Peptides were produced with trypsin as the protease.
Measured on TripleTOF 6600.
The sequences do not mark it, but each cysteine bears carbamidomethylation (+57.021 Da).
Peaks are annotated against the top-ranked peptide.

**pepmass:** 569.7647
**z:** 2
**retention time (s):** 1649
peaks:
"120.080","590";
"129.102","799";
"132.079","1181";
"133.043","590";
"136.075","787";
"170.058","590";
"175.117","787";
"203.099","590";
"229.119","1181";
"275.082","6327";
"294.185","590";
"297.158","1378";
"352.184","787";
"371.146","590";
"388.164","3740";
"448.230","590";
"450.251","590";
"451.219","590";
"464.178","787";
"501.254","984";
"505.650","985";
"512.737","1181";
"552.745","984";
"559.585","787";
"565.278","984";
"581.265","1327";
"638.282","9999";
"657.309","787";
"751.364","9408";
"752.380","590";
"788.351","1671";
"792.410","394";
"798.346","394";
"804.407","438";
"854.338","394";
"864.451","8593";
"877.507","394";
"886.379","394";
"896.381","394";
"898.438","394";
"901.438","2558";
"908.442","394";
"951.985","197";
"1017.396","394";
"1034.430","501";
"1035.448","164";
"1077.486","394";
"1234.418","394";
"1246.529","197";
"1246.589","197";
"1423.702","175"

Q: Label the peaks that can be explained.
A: 294.185 y(2)+ | 581.265 y(5)+ | 638.282 y(6)+ | 751.364 y(7)+ | 864.451 y(8)+ | 512.737 y(9)++ | 275.082 b(2)+ | 388.164 b(3)+ | 501.254 b(4)+ | 129.102 y(1)-H2O+ | 371.146 b(3)-NH3+ | 120.080 imm(F) | 133.043 imm(C(cam))

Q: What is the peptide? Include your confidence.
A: NCLIGGDDFK (confidence 0.99)

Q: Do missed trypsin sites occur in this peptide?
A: No.

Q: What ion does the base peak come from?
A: The signal at m/z 638.282 corresponds to y(6)+, namely the last 6 residues (GGDDFK), charge 1+.